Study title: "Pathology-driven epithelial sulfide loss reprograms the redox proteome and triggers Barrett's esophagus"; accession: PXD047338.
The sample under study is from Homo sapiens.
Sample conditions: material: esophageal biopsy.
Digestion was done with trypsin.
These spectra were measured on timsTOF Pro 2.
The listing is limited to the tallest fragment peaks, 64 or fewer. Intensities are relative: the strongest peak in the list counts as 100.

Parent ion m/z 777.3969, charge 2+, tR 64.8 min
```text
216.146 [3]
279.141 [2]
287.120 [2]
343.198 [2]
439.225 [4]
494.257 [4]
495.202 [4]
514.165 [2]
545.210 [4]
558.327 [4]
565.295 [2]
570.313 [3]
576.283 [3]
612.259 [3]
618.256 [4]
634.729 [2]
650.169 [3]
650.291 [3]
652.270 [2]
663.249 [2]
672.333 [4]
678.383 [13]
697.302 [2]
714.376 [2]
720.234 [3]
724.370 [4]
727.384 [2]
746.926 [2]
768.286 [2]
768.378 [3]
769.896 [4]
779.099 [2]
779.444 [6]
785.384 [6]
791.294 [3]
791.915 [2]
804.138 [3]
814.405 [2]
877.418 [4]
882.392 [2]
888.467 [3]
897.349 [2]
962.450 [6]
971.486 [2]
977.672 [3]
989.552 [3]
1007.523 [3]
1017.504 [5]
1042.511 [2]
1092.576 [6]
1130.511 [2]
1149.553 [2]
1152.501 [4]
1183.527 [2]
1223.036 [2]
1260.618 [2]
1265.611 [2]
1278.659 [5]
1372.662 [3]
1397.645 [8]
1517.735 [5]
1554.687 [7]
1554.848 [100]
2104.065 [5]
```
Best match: FQGEDTVVIASKPY, probability 85%; or other, probability 15%
PTMs: none; Molecular formula: C71H108N16O23; Error: +1.2 ppm; Bond coverage: 5 of 13; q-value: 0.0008; Protein: Kinesin-1 heavy chain (KIF5B, P33176); Residues: 33-46; Taxon: Homo sapiens; Neutral mass: 1552.779 Da; Peptide ends: one end was not made by the enzyme
Labelled peaks: y4 at 494.257, y5 at 565.295, y6 at 678.383, precursor-H2O^2 at 768.378, b9-H2O at 971.486, b10-H2O at 1042.511, y10 at 1092.576, b11-NH3 at 1130.511, y12-H2O at 1260.618, y12 at 1278.659